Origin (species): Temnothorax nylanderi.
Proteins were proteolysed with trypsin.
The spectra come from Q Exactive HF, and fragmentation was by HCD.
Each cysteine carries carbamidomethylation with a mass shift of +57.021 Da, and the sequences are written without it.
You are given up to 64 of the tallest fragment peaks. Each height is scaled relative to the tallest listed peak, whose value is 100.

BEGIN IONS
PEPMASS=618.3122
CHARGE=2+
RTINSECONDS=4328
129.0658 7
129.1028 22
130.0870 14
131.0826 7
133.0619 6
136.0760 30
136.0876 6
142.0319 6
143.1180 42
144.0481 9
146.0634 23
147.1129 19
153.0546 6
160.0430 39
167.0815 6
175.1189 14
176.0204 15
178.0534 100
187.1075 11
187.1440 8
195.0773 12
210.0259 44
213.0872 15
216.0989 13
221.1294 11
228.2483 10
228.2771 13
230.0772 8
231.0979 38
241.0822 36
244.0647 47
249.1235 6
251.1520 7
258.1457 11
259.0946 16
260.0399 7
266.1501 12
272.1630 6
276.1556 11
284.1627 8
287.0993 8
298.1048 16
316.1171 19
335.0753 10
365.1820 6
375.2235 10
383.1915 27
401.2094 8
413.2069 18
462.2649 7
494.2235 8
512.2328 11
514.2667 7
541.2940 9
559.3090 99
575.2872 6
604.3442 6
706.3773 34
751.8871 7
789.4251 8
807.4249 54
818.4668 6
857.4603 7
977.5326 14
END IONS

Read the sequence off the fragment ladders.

The precursor is at m/z 618.3122, its charge is 2+, and its neutral mass is 1234.610 Da.

y-ion ladder, read starting at the C-terminus, from H2O plus a proton (19.018):
y1 147.1129: +128.0951 = K
y2 276.1556: +129.0427 = E
y3 375.2235: +99.0679 = V
y5 559.3090: +184.0855 = a mass that would fit P + S
y6 706.3773: +147.0683 = F
y7 807.4249: +101.0476 = T
y9 977.5326: +170.1077 = a mass that would fit A + V, or G + L/I
Mass difference, last y ion to MH+: 258.08 = a mass that would fit E + E

b series, read from the N-terminus, starting from a proton (1.007):
b2 259.0946: +258.0873 = a mass that would fit E + E
b3 316.1171: +57.0225 = G

From b 316.1171, y 807.4249 and the neutral mass: 113.08 = L/I

Reading, N- to C-terminus: <258.0873>GLTF<184.0855>VEK (unresolved stretches are given as masses). L = Leu or Ile.

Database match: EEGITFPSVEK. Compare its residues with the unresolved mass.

258.0873 = EE (calculated 258.085)
184.0855 = PS (calculated 184.085)
The whole peptide comes to 1234.608 Da, against 1234.610 measured.

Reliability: confident, 99%
Fragment matches: y1-H2O at 129.1028 | y1-NH3 at 130.0870 | y1 at 147.1129 | a2 at 231.0979 | b2-H2O at 241.0822 | y2-H2O at 258.1457 | b2 at 259.0946 | int PSV-H2O at 266.1501 | int GIT at 272.1630 | y2 at 276.1556 | int PSV at 284.1627 | b3-H2O at 298.1048 | b3 at 316.1171 | y3 at 375.2235 | int PSVE at 413.2069 | b5-H2O at 512.2328 | y5-H2O at 541.2940 | y5 at 559.3090 | y6 at 706.3773 | y7 at 807.4249 | y9 at 977.5326